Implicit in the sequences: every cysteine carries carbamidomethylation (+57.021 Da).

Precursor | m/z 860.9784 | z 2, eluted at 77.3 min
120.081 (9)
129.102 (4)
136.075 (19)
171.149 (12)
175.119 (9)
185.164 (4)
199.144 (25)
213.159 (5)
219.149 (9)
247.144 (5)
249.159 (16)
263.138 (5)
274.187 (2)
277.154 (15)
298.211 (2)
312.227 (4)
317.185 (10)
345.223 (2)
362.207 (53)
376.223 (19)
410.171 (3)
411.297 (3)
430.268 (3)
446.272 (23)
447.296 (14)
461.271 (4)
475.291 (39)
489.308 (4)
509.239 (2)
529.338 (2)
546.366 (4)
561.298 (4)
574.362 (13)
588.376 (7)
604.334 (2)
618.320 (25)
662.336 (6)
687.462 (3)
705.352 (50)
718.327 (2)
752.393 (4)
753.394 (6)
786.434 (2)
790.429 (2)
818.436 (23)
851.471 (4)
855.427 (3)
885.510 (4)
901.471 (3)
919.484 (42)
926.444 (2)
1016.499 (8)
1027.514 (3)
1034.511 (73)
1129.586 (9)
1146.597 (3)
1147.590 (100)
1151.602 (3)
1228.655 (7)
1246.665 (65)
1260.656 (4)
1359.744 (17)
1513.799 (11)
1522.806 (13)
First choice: VVYIVLDTLSGDTAVR [0.99]
Mods: none
Molecular formula: C77H129N19O25
Explained intensity: 86%
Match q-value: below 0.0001
From protein: Neutral ceramidase (SMACR_03841, A0A8S9A0L2)
Residues: 130-145
Stretches of unproven order: none
Labelled peaks: y1 at 175.12, y2 at 274.19, y3 at 345.22, y4 at 446.27, y5 at 561.30, y6 at 618.32, y7 at 705.35, y8 at 818.44, y9 at 919.48, y10 at 1034.51, y11 at 1147.59, y12 at 1246.67, y13 at 1359.74, y14 at 1522.81, b2 at 199.14, b3 at 362.21, b4 at 475.29, b5 at 574.36, y9-H2O at 901.47, y10-H2O at 1016.50, y11-H2O at 1129.59, y12-H2O at 1228.66, y14-NH3++ at 753.39, b8-H2O at 885.51, a2 at 171.15, a4 at 447.30, a5 at 546.37, IV-CO internal at 185.16, IV internal at 213.16, YI-CO internal at 249.16, VY internal at 263.14, YI internal at 277.15, VYI internal at 376.22, YIVL internal at 489.31, immonium Y at 136.08

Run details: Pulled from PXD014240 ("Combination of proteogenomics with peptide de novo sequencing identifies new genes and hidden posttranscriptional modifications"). The sample originates from Sordaria macrospora. Proteins were cut into peptides with trypsin.